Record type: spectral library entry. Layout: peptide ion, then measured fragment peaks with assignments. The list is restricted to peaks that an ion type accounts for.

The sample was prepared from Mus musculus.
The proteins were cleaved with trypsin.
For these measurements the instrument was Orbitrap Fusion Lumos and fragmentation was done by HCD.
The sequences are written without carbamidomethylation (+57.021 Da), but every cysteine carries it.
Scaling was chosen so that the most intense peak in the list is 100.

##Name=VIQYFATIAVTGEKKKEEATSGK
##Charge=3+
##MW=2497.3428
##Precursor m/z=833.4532
185.164, 71 "a2"
213.159, 28 "b2"
242.150, 14 "internal IQ"
264.134, 16 "internal QY-CO"
291.166, 9 "y3"
292.128, 11 "internal QY"
311.139, 7 "internal YF"
341.218, 37 "b3"
392.214, 9 "y4"
439.198, 8 "internal QYF"
463.252, 10 "y5"
504.284, 8 "b4"
592.292, 7 "y6"
696.872, 12 "y13++"
721.335, 10 "y7"
746.406, 14 "y14++"
781.923, 40 "y15++"
838.468, 22 "y16++"
849.432, 15 "y8"
888.990, 45 "y17++"
915.509, 8 "y18-H2O++"
915.998, 12 "y18-NH3++"
924.509, 79 "y18++"
977.518, 14 "y9"
989.030, 12 "y19-H2O++"
989.538, 16 "b9-H2O"
998.037, 96 "y19++"
1070.551, 14 "y20-H2O++"
1071.067, 17 "y20-NH3++"
1079.558, 100 "y20++"
1105.610, 11 "y10"
1135.079, 43 "y21-NH3++"
1143.589, 61 "y21++"
1291.673, 22 "y12"
1374.714, 6 "y13-H2O"
1392.727, 45 "y13"
1491.798, 21 "y14"
1562.839, 32 "y15"
1675.904, 7 "y16"
Match confidence: 0.99

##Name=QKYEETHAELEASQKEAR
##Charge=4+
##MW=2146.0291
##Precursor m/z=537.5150
239.150, 5 "b2-H2O"
240.133, 9 "y6+++"
246.156, 7 "y2"
375.197, 11 "y3"
395.212, 10 "y7++"
450.199, 3 "b7-NH3++"
456.901, 8 "y12+++"
485.223, 4 "b8-H2O++"
490.580, 9 "y13+++"
503.292, 13 "y4"
533.013, 58 "prec-H2O++++"
533.257, 100 "prec-NH3++++"
533.508, 71 "prec-NH3++++ isotope"
550.245, 3 "internal KYEE"
576.610, 5 "y15+++"
580.794, 5 "y10++"
581.301, 5 "y10++ isotope"
606.293, 4 "b10-H2O++"
606.782, 4 "b10-NH3++"
616.316, 15 "y11++"
630.966, 22 "y16+++"
660.304, 4 "b5-H2O"
670.810, 4 "b11-H2O++"
671.303, 5 "b11-NH3++"
684.843, 5 "y12++"
706.823, 3 "b12-NH3++"
718.381, 7 "y6"
789.414, 5 "y7"
799.888, 5 "y14++"
Match confidence: 0.99

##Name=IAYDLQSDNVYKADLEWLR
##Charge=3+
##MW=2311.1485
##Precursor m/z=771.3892
157.133, 47 "a2"
175.118, 20 "y1"
185.128, 40 "b2"
201.123, 25 "internal DL-CO"
229.118, 11 "internal DL"
279.097, 26 "internal YD"
350.135, 25 "internal AYD"
392.182, 9 "internal YDL"
463.217, 19 "b4"
474.282, 15 "y3"
603.326, 15 "y4"
703.878, 13 "y11++"
704.367, 12 "b6"
716.406, 41 "y5"
761.381, 11 "y12++"
804.904, 61 "y13++"
831.435, 34 "y6"
859.931, 19 "y14-H2O++"
860.426, 43 "y14-NH3++"
868.939, 40 "y14++"
869.437, 49 "y14++ isotope"
902.467, 70 "y7"
916.473, 9 "y15-H2O++"
925.477, 70 "y15++"
982.985, 83 "y16++"
1030.562, 47 "y8"
1056.012, 15 "y17-NH3++"
1064.519, 100 "y17++"
1091.525, 10 "y18-NH3++"
1100.028, 57 "y18++"
1193.632, 84 "y9"
1292.678, 12 "y10"
1406.740, 17 "y11"
1521.774, 12 "y12"
1608.799, 35 "y13"
Match confidence: 0.99